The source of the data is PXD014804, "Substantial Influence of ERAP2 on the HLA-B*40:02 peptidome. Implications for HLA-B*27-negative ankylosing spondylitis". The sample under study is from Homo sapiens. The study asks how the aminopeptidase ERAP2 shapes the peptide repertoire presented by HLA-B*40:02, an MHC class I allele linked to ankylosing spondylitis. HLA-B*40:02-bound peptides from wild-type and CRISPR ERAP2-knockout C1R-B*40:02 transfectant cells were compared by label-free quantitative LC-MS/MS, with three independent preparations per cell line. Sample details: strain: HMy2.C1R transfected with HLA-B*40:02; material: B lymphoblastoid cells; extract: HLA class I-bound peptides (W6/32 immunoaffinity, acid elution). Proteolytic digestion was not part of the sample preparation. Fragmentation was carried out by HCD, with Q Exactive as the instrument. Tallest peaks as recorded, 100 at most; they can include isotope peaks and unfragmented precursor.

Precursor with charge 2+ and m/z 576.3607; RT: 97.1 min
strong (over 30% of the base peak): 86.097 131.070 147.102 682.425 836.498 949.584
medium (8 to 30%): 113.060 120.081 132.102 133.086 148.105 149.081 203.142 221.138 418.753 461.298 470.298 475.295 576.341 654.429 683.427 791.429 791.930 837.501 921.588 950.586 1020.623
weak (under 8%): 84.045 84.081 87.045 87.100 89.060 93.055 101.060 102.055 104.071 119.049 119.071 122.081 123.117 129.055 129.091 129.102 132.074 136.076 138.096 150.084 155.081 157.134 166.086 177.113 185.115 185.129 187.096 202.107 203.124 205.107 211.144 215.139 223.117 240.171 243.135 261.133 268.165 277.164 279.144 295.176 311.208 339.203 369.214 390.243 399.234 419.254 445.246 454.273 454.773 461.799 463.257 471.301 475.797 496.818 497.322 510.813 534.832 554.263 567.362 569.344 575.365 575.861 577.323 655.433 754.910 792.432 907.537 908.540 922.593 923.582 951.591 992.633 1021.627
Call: LERLGLPGLAL
P(correct): 99%
Chemical formula: C53H94N14O14
Monoisotopic mass: 1150.7074 Da
Precursor error: -0.5 ppm
Bond coverage: 8 of 10
Protein: Cytochrome P450 7B1 (CYP7B1, O75881)
Location: 14-24
Measured neutral mass: 1150.707 Da
Fragment annotation: 86.10 (imm(L/I)) | 682.43 (b6) | 836.50 (b8) | 949.58 (b9) | 203.14 (y2) | 132.10 (y1) | 470.30 (y5) | 921.59 (a9) | 475.30 (b9++) | 418.75 (b8++) | 837.50 (b8 isotope) | 950.59 (b9 isotope) | 1020.62 (b10) | 683.43 (b6 isotope) | 654.43 (a6) | 268.17 (internal GLP) | 339.20 (internal PGLA) | 419.25 (b8++ isotope) | 922.59 (a9 isotope) | 510.81 (b10++) | 475.80 (b9++ isotope) | 1021.63 (b10 isotope) | 471.30 (y5 isotope) | 87.10 (imm(L/I) isotope) | 655.43 (a6 isotope) | 569.34 (b5) | 243.14 (b2) | 567.36 (p-H2O++) | 390.24 (b7++) | 951.59 (b9 2nd isotope) | 102.06 (imm(E)) | 399.23 (b3) | 185.13 (y2-H2O) | 215.14 (a2) | 84.05 (imm(E-H2O))